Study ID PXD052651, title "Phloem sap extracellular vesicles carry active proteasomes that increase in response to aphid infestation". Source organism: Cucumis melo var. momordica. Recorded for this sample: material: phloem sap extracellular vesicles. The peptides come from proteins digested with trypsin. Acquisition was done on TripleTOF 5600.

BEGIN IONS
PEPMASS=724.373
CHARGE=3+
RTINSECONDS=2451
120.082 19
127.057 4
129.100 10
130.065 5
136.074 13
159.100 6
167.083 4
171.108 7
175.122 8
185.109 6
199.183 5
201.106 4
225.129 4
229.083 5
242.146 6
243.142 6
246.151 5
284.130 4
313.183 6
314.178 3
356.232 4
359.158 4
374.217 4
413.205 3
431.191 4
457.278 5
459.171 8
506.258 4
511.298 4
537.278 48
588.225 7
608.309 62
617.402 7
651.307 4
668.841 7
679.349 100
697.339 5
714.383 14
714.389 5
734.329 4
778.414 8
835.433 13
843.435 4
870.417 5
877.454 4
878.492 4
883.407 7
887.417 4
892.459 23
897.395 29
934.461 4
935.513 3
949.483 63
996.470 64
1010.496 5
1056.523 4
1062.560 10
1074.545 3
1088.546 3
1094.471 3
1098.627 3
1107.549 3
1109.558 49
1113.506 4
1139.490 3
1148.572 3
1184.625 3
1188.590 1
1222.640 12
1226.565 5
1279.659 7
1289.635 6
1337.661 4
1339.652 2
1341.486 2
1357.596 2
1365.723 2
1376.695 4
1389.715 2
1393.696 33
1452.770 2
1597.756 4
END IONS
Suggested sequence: [+42.0106]-ADETFKYVILGGGVAAGYAAR (confidence 0.99)
Formula: C99H151N25O30
Bond coverage: 15 of 20
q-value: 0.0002
Order taken from the database: A1-D2, E3-T4, F5-K6, G17-Y18
Explained peaks: imm. F at 120.08 | imm. Y at 136.07 | y3++ at 159.10 | y1 at 175.12 | b2 at 229.08 | b6-NH3++ at 359.16 | b4 at 459.17 | internal ETFK at 506.26 | y5 at 537.28 | b5-H2O at 588.23 | y6 at 608.31 | b12++ at 668.84 | y7 at 679.35 | b6 at 734.33 | y8 at 778.41 | y9 at 835.43 | y10 at 892.46 | b7 at 897.40 | y11 at 949.48 | b8 at 996.47 | y12 at 1062.56 | b9 at 1109.56 | b10 at 1222.64 | b11 at 1279.66 | b13-NH3 at 1376.70 | b13 at 1393.70